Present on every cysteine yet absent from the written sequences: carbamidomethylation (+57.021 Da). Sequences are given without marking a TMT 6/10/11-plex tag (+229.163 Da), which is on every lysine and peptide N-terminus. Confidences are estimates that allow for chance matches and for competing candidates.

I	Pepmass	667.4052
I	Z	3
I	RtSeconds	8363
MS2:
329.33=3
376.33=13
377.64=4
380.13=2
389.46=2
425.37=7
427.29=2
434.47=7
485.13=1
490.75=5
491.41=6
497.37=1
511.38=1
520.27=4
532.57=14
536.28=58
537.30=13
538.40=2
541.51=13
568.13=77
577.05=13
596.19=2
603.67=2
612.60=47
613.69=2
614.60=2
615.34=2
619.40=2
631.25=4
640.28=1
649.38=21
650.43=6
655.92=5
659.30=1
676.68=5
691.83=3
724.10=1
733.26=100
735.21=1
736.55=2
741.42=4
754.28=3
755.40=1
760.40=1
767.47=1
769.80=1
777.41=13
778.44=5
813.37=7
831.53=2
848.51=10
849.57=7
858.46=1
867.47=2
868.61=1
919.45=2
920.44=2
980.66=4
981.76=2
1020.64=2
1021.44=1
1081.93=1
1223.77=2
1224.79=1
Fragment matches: 376.33 (y1 +K); 536.28 (y2 +C); 649.38 (y3 +L); 777.41 (y4 +Q); 848.51 (y5 +A); 919.45 (y6 +A); 329.33 (b1 +V); 867.47 (b7); 434.47 (b7++); 980.66 (b8 +L); 490.75 (b8++); 541.51 (b9++ +T); 577.05 (b10++ +A); 1223.77 (b11 +A); 612.60 (b11++); 733.26 (b13++ +QL); 831.53 (y5-NH3); 532.57 (b9-H2O++); 568.13 (b10-H2O++); 537.30 (y2 M+1); 650.43 (y3 M+1); 778.44 (y4 M+1); 868.61 (b7 M+1); 981.76 (b8 M+1); 1224.79 (b11 M+1)
Hits: {"VPAVGTLLTAAQLCK": "99%"}
Mods: only the fixed ones | Elemental formula: C84[13C]8H160N20[15N]2O24S | Calculated monoisotopic mass: 1999.1906 Da | Error: +1.6 ppm | Intensity explained: 81% | Backbone bonds with an ion: 9 of 14 | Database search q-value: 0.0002 | Protein's organism: Paratrimastix pyriformis | Stretches of unproven order: P2-L7

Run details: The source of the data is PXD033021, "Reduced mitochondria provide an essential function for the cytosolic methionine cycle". Organism: Paratrimastix pyriformis. Conditions of this sample: material: cells; tmt channels: differential centrifugation subcellular fractions (LOPIT). Proteins were proteolysed with trypsin. How were the spectra acquired? On Orbitrap Fusion, using CID. Fragment m/z values are accurate only to about 0.5.